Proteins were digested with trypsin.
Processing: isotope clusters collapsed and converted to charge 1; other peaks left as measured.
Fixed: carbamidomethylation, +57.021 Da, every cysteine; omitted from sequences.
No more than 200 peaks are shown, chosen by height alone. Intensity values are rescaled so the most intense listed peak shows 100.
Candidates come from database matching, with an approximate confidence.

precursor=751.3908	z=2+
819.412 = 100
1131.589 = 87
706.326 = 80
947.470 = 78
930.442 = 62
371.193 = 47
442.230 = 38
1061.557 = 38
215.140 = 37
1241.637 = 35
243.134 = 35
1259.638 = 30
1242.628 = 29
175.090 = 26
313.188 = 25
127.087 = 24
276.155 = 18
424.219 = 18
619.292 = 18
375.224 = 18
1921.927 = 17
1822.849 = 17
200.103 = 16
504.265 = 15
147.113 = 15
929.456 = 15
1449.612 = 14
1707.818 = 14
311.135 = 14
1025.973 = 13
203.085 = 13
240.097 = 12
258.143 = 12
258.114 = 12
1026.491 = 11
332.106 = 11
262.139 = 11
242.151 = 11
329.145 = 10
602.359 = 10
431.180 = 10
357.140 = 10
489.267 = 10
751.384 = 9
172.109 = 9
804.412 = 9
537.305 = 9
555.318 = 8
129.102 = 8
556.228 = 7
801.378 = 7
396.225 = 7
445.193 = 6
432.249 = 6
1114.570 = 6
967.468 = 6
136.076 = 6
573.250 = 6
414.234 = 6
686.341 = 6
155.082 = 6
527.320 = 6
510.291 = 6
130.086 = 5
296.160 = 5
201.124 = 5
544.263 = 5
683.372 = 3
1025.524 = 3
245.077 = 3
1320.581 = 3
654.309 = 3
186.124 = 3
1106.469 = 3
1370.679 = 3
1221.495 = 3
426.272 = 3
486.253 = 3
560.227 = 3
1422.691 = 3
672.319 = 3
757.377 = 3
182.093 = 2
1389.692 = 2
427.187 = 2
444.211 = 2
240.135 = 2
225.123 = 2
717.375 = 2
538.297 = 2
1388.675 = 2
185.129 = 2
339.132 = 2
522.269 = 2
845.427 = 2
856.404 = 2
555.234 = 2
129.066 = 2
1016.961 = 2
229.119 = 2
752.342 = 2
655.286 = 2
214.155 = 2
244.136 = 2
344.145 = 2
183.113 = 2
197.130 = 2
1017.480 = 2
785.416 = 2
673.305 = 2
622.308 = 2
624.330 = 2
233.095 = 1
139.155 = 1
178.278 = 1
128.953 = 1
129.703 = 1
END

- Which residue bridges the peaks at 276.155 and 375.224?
  Spacing 99.069 -> valine (V), residue mass 99.068.

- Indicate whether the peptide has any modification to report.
  No modification to report.

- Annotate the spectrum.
  147.113  y1 +K
276.155  y2 +E
375.224  y3 +V
504.265  y4 +E
619.292  y5 +D
706.326  y6 +S
819.412  y7 +L
947.470  y8 +Q
1131.589  y10 +AL
1259.638  y11 +Q
243.134  b2 +LE
371.193  b3 +Q
442.230  b4 +A
555.318  b5 +L
683.372  b6 +Q
129.102  y1-18
130.086  y1-17
258.143  y2-18
486.253  y4-18
929.456  y8-18
930.442  y8-17
522.269  y9-17^2+
1114.570  y10-17
1241.637  y11-18
1370.679  y12-18
686.341  y12-17^2+
225.123  b2-18
424.219  b4-18
537.305  b5-18
215.140  a2
414.234  a4
527.320  a5
172.109  int(QA-28)
183.113  int(LS-18)
185.129  int(AL)
200.103  int(QA)
201.124  int(LS)
214.155  int(LQ-28)
229.119  int(EV)
242.151  int(LQ)
245.077  int(DE)
311.135  int(EQA-18)
313.188  int(QAL)
329.145  int(EQA)
332.106  int(SDE)
344.145  int(DEV)
426.272  int(ALQL)
431.180  int(SDEV)
444.211  int(QLSD)
445.193  int(LSDE)
244.136  b2 isotope

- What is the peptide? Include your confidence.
  LEQALQLSDEVEK
P(correct): 99%

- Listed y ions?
  y1, y2, y3, y4, y5, y6, y7, y8, y10 and y11.

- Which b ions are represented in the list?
  b2, b3, b4, b5 and b6.